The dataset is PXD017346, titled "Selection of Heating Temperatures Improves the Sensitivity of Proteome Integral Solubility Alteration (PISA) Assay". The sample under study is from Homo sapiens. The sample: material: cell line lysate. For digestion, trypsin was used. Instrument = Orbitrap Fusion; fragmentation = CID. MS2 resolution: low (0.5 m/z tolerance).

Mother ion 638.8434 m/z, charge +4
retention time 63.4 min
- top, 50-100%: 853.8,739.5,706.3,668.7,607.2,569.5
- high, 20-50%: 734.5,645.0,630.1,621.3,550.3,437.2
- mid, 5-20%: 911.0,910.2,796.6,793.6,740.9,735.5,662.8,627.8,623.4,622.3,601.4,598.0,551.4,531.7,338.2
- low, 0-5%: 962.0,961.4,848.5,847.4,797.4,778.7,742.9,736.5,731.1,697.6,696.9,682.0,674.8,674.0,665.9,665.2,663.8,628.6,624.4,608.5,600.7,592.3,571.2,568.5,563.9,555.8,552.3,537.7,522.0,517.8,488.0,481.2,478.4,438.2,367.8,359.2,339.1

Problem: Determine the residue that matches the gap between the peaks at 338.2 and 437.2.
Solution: A gap of 99.0 fits valine (V), residue mass 99.1.

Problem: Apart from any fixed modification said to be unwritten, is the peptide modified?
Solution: Yes, record a TMT 6/10/11-plex tag on the N-terminus.

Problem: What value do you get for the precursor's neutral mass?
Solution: By the relation M = (m/z − 1.00728) × 4, M is 2551.344 Da.

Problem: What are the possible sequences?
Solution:
#1 [TMT6plex]-TSGHDHPDVATMLNILALVYR: 0.99

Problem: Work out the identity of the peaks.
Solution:
m/z 607.2: b15³⁺
m/z 668.7: b17³⁺
m/z 569.5: b14³⁺
m/z 853.8: b14²⁺
m/z 706.3: b18³⁺
m/z 621.3: y5
m/z 734.5: y6
m/z 645.0: y11-H2O²⁺ or b16³⁺
m/z 550.3: y4
m/z 437.2: y3
m/z 910.2: b15²⁺
m/z 622.3: y5+i
m/z 735.5: y6+i
m/z 338.2: y2
m/z 551.4: y4+i
m/z 796.6: y14²⁺ or b13²⁺
m/z 438.2: y3+i
m/z 367.8: y6²⁺

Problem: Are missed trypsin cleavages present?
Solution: The peptide contains none.

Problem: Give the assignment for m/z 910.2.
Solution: m/z 910.2: b15²⁺, the first 15 residues (TSGHDHPDVATMLNI), charge 2+.

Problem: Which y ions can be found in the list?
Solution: y2, y3, y4, y5 and y6.

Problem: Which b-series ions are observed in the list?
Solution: b14, b15, b17 and b18.